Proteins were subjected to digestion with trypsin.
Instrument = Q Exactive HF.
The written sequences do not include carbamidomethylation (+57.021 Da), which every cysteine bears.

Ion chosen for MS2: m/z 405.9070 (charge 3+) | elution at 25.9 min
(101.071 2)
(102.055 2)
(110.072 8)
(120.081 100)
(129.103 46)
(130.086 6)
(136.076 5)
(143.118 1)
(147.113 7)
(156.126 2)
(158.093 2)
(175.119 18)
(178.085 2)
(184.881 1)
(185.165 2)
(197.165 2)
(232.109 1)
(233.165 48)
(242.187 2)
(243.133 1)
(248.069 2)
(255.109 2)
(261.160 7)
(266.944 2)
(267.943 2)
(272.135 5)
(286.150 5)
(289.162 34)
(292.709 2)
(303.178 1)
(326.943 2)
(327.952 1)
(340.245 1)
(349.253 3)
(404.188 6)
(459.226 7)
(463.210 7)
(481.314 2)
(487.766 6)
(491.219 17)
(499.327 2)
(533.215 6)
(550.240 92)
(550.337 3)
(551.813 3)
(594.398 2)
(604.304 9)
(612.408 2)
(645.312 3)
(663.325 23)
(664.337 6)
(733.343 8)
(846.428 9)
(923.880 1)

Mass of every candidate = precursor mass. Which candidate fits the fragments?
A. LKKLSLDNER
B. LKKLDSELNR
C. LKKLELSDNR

The answer is LKKLELSDNR, option C.

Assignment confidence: 99%
Ions assigned:
m/z 102.055: imm E
m/z 158.093: y1-NH3
m/z 175.119: y1
m/z 242.187: b2
m/z 272.135: y2-NH3
m/z 289.162: y2
m/z 404.188: y3
m/z 487.766: y8^2
m/z 491.219: y4
m/z 551.813: y9^2
m/z 594.398: b5-H2O
m/z 604.304: y5
m/z 612.408: b5
m/z 733.343: y6
m/z 846.428: y7